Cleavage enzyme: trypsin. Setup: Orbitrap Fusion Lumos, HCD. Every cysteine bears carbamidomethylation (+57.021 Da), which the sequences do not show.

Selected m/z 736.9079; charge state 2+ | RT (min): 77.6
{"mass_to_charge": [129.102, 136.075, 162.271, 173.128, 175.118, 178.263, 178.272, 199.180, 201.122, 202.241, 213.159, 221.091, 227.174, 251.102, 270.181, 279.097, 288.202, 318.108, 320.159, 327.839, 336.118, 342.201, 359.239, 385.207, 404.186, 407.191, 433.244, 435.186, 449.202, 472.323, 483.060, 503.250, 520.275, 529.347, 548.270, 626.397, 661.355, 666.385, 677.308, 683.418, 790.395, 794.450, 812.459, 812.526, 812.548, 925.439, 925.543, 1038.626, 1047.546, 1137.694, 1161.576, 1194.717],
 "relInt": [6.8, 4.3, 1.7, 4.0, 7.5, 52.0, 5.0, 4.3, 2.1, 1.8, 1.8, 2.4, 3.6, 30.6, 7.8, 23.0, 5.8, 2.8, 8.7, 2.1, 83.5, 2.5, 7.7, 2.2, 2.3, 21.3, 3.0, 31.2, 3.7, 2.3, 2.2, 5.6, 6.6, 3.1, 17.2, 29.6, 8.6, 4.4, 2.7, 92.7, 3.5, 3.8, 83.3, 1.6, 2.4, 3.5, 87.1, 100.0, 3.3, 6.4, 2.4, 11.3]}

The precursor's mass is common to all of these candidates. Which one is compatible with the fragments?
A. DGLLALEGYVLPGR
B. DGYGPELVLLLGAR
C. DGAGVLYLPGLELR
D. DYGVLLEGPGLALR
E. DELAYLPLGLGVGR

D; DYGVLLEGPGLALR. How many b and y ions does each candidate match? 1 for A, 4 for B, 2 for C, 18 for D and 1 for E.

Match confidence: 99%
Peak labels: 136.08 = Imm-Y; 175.12 = y1; 199.18 = int. LL-CO; 213.16 = int. VL; 221.09 = int. YG; 227.17 = int. LL; 251.10 = a2; 270.18 = int. GVL; 279.10 = b2; 288.20 = y2; 318.11 = b3-H2O; 320.16 = int. YGV; 336.12 = b3; 359.24 = y3; 407.19 = a4; 433.24 = int. YGVL; 435.19 = b4; 472.32 = y4; 520.28 = a5; 529.35 = y5; 548.27 = b5; 626.40 = y6; 661.36 = b6; 666.39 = y7-NH3; 683.42 = y7; 790.40 = b7; 794.45 = y8-H2O; 812.46 = y8; 925.54 = y9; 1038.63 = y10; 1137.69 = y11; 1194.72 = y12